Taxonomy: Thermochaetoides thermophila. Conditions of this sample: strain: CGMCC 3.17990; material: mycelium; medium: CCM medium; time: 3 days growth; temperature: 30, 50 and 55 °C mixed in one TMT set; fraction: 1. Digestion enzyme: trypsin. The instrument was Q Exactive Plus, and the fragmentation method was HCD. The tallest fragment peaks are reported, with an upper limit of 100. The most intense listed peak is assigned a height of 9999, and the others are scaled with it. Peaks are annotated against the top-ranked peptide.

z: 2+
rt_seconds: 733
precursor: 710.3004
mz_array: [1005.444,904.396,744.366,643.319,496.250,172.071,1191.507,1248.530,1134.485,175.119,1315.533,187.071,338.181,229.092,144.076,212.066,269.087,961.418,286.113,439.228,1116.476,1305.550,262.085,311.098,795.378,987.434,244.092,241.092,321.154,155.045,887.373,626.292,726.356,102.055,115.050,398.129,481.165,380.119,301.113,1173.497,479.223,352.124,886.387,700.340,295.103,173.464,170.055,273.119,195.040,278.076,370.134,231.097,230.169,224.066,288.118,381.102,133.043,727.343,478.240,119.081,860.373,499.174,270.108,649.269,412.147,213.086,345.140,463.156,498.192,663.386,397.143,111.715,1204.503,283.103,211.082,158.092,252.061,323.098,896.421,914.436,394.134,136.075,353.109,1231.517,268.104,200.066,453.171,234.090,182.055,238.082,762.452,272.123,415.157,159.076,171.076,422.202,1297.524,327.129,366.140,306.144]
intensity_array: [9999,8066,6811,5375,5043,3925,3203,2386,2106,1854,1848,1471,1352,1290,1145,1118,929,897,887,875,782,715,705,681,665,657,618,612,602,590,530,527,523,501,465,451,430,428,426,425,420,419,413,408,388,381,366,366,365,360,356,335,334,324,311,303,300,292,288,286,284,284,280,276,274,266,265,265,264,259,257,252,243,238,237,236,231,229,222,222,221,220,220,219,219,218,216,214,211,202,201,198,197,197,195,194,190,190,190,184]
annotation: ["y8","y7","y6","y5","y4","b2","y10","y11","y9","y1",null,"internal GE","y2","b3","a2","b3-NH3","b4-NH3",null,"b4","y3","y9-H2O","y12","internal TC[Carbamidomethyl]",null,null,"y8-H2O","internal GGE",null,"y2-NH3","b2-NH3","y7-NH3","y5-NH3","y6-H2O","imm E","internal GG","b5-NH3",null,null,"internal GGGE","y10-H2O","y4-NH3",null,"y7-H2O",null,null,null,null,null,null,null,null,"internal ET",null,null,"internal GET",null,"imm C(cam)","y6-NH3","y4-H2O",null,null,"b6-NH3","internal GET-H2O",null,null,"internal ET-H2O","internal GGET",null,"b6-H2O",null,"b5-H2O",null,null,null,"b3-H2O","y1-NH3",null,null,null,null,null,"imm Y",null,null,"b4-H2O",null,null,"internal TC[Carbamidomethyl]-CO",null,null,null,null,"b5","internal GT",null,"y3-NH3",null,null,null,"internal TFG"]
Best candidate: NGGGETC[Carbamidomethyl]TFGTYR, 99%
PTMs: carbamidomethylation on C7
Formula: C58H86N18O22S
Calculated mass: 1418.5885 Da
Precursor error: -1.6 ppm
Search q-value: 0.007
From protein: C3H1-type domain-containing protein (CTHT_0018490, G0S2U2)
Precursor neutral mass: 1418.586 Da
Order not fixed by the main ion series: none